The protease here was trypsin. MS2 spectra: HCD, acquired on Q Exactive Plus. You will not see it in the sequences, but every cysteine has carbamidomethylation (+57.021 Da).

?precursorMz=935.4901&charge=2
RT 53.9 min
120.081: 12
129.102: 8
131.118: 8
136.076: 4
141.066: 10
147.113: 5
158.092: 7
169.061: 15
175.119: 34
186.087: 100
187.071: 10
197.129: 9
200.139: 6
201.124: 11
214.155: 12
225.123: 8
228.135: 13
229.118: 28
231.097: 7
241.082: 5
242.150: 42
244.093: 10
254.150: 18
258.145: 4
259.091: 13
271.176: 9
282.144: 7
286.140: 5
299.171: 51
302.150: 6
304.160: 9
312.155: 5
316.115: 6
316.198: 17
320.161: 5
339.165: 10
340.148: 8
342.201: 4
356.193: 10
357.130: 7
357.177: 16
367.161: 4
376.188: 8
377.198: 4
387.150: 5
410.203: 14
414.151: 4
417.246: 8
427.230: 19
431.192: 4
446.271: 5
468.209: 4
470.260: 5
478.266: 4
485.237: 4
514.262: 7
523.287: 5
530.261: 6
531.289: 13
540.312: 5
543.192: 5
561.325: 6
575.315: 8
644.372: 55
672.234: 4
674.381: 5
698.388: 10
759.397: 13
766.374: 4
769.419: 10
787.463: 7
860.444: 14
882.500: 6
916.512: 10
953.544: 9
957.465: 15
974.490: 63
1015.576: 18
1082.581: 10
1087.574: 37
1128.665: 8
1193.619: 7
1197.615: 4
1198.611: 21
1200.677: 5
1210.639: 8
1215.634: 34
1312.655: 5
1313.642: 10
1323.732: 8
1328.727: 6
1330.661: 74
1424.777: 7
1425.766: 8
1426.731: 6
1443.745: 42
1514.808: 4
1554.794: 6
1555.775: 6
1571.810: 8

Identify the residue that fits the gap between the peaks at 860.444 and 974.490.
Gap: 114.046 | Match: asparagine (N) | Residue mass: 114.043

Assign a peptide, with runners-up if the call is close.
ANLQIDQINTDLNLER
P(correct): 99%
Competing matches: none found

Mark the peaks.
- 158.092: a2+
- 169.061: b2-NH3+
- 175.119: y1+
- 186.087: b2+
- 200.139: internal-NL-CO
- 201.124: internal-ID-CO
- 214.155: internal-LQ-CO
- 228.135: internal-NL
- 229.118: internal-ID
- 242.150: internal-LQ
- 244.093: internal-DQ
- 271.176: a3+
- 282.144: b3-NH3+
- 299.171: b3+
- 304.160: y2+
- 356.193: internal-NLQ
- 357.177: internal-QID
- 410.203: b4-NH3+
- 417.246: y3+
- 427.230: b4+
- 470.260: internal-LQID
- 485.237: internal-QIDQ
- 514.262: y4-NH3+
- 523.287: b5-NH3+
- 531.289: y4+
- 540.312: b5+
- 644.372: y5+
- 759.397: y6+
- 766.374: b7-NH3+
- 860.444: y7+
- 957.465: y8-NH3+
- 974.490: y8+
- 1087.574: y9+
- 1197.615: y10-H2O+
- 1198.611: y10-NH3+
- 1215.634: y10+
- 1312.655: y11-H2O+
- 1313.642: y11-NH3+
- 1330.661: y11+
- 1443.745: y12+
- 1571.810: y13+

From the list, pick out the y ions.
y1, y2, y3, y4, y5, y6, y7, y8, y9, y10, y11, y12 and y13.

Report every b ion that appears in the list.
b2, b3, b4 and b5.

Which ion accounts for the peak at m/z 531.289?
At m/z 531.289 the ion is y4+, which denotes the last 4 residues (NLER), charge 1+.

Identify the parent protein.
Myosin-9 (MYH9, P35579), residues 1755 to 1770.